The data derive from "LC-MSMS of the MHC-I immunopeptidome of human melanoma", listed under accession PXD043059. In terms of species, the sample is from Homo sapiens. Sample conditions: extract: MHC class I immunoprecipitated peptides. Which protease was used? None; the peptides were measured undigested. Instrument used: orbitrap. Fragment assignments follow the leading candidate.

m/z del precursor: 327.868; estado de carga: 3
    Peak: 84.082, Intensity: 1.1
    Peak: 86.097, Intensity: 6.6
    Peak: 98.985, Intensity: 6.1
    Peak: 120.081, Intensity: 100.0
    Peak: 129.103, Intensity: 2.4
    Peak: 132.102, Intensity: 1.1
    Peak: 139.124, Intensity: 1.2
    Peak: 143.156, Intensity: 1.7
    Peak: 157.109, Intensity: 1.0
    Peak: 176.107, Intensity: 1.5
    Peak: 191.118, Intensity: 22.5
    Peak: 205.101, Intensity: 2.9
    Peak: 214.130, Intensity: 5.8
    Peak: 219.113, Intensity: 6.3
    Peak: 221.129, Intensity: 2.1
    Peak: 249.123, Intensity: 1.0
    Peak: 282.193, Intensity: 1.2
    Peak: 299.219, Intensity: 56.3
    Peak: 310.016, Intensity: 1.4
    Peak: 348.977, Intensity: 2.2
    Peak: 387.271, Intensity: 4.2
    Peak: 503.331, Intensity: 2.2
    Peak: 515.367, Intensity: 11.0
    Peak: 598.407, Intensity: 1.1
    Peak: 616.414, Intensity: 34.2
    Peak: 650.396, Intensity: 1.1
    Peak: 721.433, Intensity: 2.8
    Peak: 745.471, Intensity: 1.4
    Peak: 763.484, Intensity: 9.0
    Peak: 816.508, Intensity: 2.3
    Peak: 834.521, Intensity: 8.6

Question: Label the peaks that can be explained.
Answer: y1 +L = 132.102; y3 +RV = 387.271; y4 +K = 515.367; y5 +T = 616.414; y6 +F = 763.484; y7 +A = 834.521; b2 +FA = 219.113; y5-H2O = 598.407; y6-H2O = 745.471; y7-H2O = 816.508; a2 = 191.118; int FT-CO = 221.129; int FT = 249.123; K-NH3 immonium = 84.082; L/I immonium = 86.097; F immonium = 120.081

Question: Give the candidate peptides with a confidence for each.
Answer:
* FAFTKRVL (prob. 99%)

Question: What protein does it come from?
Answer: Sodium channel protein type 3 subunit alpha (SCN3A, Q9NY46), residues 1854 to 1861 (shared; other genes: 5).

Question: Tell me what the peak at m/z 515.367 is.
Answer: m/z 515.367 is y4: the last 4 residues (KRVL), charge 1+.

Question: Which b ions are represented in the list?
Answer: b2.

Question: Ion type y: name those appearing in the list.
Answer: y1, y3, y4, y5, y6 and y7.